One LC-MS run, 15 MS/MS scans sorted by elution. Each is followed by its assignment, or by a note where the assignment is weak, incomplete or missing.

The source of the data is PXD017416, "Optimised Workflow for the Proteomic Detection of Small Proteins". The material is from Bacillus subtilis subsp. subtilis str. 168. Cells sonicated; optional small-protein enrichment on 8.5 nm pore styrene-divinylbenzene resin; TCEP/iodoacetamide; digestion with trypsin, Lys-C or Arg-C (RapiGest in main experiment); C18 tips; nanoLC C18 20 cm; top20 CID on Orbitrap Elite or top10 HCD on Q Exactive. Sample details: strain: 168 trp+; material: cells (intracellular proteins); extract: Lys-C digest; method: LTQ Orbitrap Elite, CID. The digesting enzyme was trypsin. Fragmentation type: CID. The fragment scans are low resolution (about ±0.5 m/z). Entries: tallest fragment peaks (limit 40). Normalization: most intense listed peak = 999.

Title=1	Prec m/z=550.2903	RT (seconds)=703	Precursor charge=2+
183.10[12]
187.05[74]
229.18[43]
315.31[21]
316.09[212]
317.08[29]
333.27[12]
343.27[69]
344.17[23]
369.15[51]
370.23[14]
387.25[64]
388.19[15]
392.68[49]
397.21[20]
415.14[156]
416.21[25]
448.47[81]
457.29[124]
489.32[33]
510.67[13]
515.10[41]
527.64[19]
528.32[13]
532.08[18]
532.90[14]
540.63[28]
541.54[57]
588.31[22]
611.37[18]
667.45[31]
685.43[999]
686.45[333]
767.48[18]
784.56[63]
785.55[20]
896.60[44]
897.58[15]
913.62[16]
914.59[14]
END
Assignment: ADEVPVRE[Carbamidomethyl]K (0.65); or ADEVPVREK[Carbamidomethyl] (0.10)
Positional isomers that this scan does not fully resolve.
Peak identities under the best match:
  187.05 b2
  316.09 b3
  343.27 y5(2+)
  387.25 a4
  392.68 y6(2+)
  415.14 b4
  416.21 b4 iso1
  448.47 y7-H2O(2+)
  457.29 y7(2+)
  489.32 y3
  588.31 y4
  667.45 y5-H2O
  685.43 y5
  686.45 y5 iso1
  784.56 y6
  785.55 y6 iso1
  896.60 y7-NH3
  897.58 y7-NH3 iso1

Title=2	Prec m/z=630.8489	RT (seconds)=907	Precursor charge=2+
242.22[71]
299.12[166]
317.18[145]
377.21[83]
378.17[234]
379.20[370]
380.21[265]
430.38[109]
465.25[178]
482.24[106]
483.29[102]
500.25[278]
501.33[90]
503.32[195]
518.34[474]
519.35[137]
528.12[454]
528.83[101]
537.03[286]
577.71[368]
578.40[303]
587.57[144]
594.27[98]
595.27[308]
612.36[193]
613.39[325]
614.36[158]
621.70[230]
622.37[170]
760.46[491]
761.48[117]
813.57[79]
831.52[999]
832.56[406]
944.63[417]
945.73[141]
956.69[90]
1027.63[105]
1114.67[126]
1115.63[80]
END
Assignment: STQIAQ[Deamidated]LGRASK (0.98)
Peak identities:
  299.12 b3-H2O
  317.18 b3
  430.38 b4
  500.25 y5-H2O
  518.34 y5
  519.35 y5 iso1
  537.03 y10(2+)
  587.57 y11(2+)
  612.36 b6-H2O
  621.70 parent-H2O(2+)
  760.46 y7
  761.48 y7 iso1
  813.57 y8-H2O
  831.52 y8
  832.56 y8 iso1
  944.63 y9
  945.73 y9 iso1
  956.69 b9
  1027.63 b10
  1114.67 b11
  1115.63 b11 iso1

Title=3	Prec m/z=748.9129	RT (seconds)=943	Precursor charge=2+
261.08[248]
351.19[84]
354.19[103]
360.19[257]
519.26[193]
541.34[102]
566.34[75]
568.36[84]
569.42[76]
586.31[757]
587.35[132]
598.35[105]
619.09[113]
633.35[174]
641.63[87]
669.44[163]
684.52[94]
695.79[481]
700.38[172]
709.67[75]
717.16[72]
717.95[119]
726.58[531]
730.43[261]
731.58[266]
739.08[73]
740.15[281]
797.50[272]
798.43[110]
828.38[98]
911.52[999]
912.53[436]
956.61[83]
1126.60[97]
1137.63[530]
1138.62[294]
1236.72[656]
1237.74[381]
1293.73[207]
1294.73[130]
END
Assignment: unidentified

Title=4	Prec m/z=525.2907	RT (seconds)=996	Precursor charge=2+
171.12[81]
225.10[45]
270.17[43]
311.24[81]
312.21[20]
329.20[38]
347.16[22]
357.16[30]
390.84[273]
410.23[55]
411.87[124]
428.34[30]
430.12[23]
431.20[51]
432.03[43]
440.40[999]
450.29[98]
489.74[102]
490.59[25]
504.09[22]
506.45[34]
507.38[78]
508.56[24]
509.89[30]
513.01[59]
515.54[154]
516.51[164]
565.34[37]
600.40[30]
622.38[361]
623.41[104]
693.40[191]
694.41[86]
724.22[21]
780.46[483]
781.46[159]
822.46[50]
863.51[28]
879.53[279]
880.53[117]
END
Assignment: AVVSAGDFKR (0.99)
Peak identities:
  171.12 b2
  270.17 b3
  329.20 a4
  347.16 y6(2+)
  357.16 b4
  390.84 y7(2+)
  410.23 b5-H2O
  428.34 b5
  440.40 y8(2+)
  450.29 y3
  489.74 y9(2+)
  516.51 parent-H2O(2+)
  565.34 y4
  600.40 b7
  622.38 y5
  623.41 y5 iso1
  693.40 y6
  694.41 y6 iso1
  780.46 y7
  781.46 y7 iso1
  879.53 y8
  880.53 y8 iso1

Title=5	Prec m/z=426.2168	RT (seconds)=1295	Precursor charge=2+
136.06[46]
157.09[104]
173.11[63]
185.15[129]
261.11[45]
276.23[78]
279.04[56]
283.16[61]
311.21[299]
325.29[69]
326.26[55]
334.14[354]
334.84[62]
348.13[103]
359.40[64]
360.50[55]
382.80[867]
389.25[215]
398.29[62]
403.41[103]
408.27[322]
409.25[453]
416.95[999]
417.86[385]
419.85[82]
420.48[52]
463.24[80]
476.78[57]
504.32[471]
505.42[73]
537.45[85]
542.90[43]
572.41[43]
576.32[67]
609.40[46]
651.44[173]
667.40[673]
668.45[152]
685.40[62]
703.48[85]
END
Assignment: SPYDLTR (0.99)
Peak identities:
  136.06 imm. Y
  157.09 a2 or y1-H2O
  185.15 b2
  276.23 y2
  334.14 y5(2+)
  348.13 b3
  382.80 y6(2+)
  389.25 y3
  416.95 parent-H2O(2+)
  463.24 b4
  504.32 y4
  505.42 y4 iso1
  576.32 b5
  667.40 y5
  668.45 y5 iso1

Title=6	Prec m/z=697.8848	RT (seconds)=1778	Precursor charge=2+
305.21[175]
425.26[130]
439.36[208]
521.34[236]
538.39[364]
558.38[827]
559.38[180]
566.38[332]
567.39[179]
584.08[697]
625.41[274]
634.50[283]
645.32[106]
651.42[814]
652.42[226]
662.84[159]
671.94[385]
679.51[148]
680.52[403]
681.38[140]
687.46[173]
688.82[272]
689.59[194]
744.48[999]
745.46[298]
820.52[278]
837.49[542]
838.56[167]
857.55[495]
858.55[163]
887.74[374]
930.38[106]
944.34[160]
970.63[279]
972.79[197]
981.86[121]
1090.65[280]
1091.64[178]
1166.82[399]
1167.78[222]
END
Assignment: NNPVLIGEPGVGKT (0.99)
Peak identities:
  305.21 y3
  425.26 b4
  521.34 b5-NH3
  538.39 b5
  558.38 y6
  559.38 y6 iso1
  584.08 y12(2+)
  634.50 b6-NH3
  651.42 b6
  652.42 b6 iso1
  687.46 y7
  688.82 parent-H2O(2+)
  744.48 y8
  745.46 y8 iso1
  820.52 b8-NH3
  837.49 b8
  838.56 b8 iso1
  857.55 y9
  858.55 y9 iso1
  970.63 y10
  1090.65 b11
  1091.64 b11 iso1
  1166.82 y12
  1167.78 y12 iso1

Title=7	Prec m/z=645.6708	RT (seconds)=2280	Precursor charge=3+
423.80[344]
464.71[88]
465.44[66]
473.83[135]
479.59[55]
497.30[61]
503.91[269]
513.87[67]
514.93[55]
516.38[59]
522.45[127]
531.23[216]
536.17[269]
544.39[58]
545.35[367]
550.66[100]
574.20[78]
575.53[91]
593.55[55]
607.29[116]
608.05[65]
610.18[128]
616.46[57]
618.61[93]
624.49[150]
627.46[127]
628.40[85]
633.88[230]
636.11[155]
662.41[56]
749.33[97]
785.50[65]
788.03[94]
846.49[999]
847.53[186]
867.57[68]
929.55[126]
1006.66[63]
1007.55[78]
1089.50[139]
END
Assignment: LR[Deamidated]LLGAC[Carbamidomethyl]GSC[Carbamidomethyl]PSSTITLK (0.35)
Peak identities:
  423.80 y8(2+)
  465.44 b9(2+)
  497.30 b4
  503.91 y9(2+)
  536.17 b10-H2O(2+) or b5-H2O
  545.35 b10(2+)
  575.53 y5
  662.41 y6
  749.33 y7
  785.50 b7
  788.03 b15(2+)
  846.49 y8
  847.53 y8 iso1
  929.55 b9
  1006.66 y9
  1089.50 b10

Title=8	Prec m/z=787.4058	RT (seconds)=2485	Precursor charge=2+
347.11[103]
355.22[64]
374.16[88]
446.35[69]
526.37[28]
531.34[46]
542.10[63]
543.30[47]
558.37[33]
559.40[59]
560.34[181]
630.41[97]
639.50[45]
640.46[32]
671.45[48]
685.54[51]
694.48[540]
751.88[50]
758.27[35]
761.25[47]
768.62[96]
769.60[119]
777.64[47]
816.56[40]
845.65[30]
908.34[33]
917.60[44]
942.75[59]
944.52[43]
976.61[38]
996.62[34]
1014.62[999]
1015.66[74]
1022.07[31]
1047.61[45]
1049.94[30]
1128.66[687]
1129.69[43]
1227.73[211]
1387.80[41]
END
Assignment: SVC[Carbamidomethyl]VNPTWVELAAK (0.99)
Peak identities:
  347.11 b3
  446.35 b4
  531.34 y5
  560.34 b5
  630.41 y6
  694.48 y12(2+)
  758.27 b7
  816.56 y7
  917.60 y8
  944.52 b8
  996.62 y9-H2O
  1014.62 y9
  1015.66 y9 iso1
  1128.66 y10
  1129.69 y10 iso1
  1227.73 y11
  1387.80 y12

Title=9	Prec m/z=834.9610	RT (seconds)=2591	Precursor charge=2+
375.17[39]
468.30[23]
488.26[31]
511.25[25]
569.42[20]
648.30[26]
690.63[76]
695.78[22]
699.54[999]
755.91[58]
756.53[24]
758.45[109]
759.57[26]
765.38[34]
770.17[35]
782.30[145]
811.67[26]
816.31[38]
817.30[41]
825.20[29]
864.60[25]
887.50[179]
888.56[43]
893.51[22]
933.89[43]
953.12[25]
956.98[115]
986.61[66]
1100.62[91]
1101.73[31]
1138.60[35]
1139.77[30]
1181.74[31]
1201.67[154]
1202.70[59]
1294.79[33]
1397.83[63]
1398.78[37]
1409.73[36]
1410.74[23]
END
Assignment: TGLPVTNVEGNVIDLK (0.99)
Peak identities:
  375.17 y3
  468.30 b5
  488.26 y4
  699.54 y13(2+)
  755.91 y14(2+)
  758.45 y7
  759.57 y7 iso1
  765.38 b8-NH3
  782.30 b8
  887.50 y8
  888.56 y8 iso1
  893.51 b9-H2O
  986.61 y9
  1100.62 y10
  1101.73 y10 iso1
  1181.74 b12
  1201.67 y11
  1202.70 y11 iso1
  1294.79 b13
  1397.83 y13
  1398.78 y13 iso1
  1409.73 b14
  1410.74 b14 iso1

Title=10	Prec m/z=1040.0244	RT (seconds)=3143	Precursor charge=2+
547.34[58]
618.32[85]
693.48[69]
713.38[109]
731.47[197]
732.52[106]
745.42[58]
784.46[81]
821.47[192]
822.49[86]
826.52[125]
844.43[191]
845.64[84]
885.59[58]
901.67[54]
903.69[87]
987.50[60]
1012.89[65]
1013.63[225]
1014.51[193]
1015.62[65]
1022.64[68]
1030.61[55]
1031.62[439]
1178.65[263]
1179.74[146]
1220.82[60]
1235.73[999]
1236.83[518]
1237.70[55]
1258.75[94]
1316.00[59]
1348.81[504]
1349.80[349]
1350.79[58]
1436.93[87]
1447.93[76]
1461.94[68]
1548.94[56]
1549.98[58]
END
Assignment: GVDVC[Carbamidomethyl]TVIGFPLGANTTETK (0.90)
Peak identities:
  618.32 y12(2+)
  693.48 y6
  713.38 b7-H2O
  731.47 b7
  732.52 b7 iso1
  821.47 y8
  822.49 y8 iso1
  826.52 b8-H2O
  844.43 b8
  901.67 b9
  1013.63 y10-H2O
  1030.61 b10-H2O
  1031.62 y10
  1178.65 y11
  1179.74 y11 iso1
  1235.73 y12
  1236.83 y12 iso1
  1258.75 b12
  1348.81 y13
  1349.80 y13 iso1
  1447.93 y14
  1548.94 y15
  1549.98 y15 iso1

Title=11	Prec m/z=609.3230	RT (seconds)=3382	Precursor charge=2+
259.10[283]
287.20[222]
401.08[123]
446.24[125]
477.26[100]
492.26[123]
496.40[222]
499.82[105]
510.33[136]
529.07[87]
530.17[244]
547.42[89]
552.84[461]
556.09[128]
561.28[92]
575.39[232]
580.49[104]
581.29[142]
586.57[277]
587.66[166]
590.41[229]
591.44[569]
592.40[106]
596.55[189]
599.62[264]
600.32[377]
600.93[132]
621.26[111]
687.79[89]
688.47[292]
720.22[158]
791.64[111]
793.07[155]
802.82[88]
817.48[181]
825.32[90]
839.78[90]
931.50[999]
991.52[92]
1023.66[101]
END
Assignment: [Delta:H(2)C(2)]-LFNEIEAEVK (0.50)
Peak identities:
  259.10 a2
  287.20 b2
  401.08 b3
  446.24 y4
  530.17 b4
  575.39 y5
  600.32 parent-H2O(2+)
  688.47 y6
  817.48 y7
  825.32 b7-H2O
  931.50 y8

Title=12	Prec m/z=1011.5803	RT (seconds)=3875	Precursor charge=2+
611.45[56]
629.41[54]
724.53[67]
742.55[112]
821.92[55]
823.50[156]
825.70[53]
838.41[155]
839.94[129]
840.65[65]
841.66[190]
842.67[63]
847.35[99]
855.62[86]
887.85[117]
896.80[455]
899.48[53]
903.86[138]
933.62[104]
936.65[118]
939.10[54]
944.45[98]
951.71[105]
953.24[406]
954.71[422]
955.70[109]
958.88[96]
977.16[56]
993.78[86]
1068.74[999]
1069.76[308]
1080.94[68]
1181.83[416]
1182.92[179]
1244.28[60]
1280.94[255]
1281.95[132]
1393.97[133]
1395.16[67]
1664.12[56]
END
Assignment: EAVDTLIVIPNDRILEIV (0.90)
Peak identities:
  611.45 b6-H2O
  629.41 b6
  724.53 b7-H2O
  742.55 b7 or y6
  823.50 b8-H2O
  840.65 y7-NH3
  841.66 b8
  842.67 b8 iso1
  896.80 b16(2+)
  936.65 b9-H2O
  953.24 b17(2+)
  954.71 b9
  955.70 b9 iso1
  1068.74 y9
  1069.76 y9 iso1
  1181.83 y10
  1182.92 y10 iso1
  1280.94 y11
  1281.95 y11 iso1
  1393.97 y12
  1395.16 y12 iso1

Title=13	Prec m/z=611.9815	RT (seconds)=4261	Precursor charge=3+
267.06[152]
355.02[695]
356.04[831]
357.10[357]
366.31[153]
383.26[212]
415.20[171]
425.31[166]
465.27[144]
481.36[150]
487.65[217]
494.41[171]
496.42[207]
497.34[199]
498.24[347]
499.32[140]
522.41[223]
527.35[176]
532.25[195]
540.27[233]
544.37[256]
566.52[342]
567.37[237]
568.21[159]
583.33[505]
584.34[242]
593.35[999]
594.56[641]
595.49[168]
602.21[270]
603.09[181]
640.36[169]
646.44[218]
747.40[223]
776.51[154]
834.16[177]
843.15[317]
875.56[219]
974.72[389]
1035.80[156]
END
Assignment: YSPDSIIVVLTNPVDAM (0.90)
Peak identities:
  532.25 y5
  544.37 b10(2+)
  646.44 y6
  747.40 y7
  776.51 b7
  834.16 b16-H2O(2+)
  843.15 b16(2+)
  875.56 b8
  974.72 b9

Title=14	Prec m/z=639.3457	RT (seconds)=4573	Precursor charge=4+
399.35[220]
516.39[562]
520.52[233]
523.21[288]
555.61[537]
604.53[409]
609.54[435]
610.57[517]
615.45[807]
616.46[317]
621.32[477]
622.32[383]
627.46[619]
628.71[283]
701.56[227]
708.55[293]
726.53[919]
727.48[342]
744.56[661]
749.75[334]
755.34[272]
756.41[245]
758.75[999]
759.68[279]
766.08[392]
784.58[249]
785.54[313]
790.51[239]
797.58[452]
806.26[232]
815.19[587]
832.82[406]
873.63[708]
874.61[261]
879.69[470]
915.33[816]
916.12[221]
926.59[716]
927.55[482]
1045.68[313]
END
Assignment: VSLVDLVAELNQEVTAEEVNAALK (0.99)
Peak identities:
  399.35 b4
  516.39 y5
  520.52 b10(2+)
  615.45 y6
  616.46 y6 iso1
  627.46 b6
  701.56 y13(2+)
  708.55 b7-H2O
  726.53 b7
  727.48 b7 iso1
  744.56 y7
  755.34 b14(2+)
  758.75 y14(2+)
  797.58 b8
  806.26 b15(2+)
  815.19 y15(2+)
  873.63 y8
  874.61 y8 iso1
  879.69 y16(2+)
  915.33 y17(2+)
  926.59 b9
  927.55 b9 iso1
  1045.68 y10

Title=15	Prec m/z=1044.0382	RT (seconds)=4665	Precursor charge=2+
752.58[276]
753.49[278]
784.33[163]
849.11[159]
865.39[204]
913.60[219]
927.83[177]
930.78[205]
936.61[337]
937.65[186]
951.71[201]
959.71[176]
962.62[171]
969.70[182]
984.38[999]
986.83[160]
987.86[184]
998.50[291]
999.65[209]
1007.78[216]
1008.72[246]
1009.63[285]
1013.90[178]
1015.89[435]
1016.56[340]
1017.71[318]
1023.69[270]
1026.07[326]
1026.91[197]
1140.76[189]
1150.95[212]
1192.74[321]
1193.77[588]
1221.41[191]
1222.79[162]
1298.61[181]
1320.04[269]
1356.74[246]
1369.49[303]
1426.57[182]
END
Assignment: IAAAFEQYGQAAIFDMIVK at M+1 (0.60)
Peak identities:
  752.58 y6
  936.61 y8
  937.65 y8 iso1
  951.71 b9 or y17(2+)
  1007.78 y9
  1192.74 y11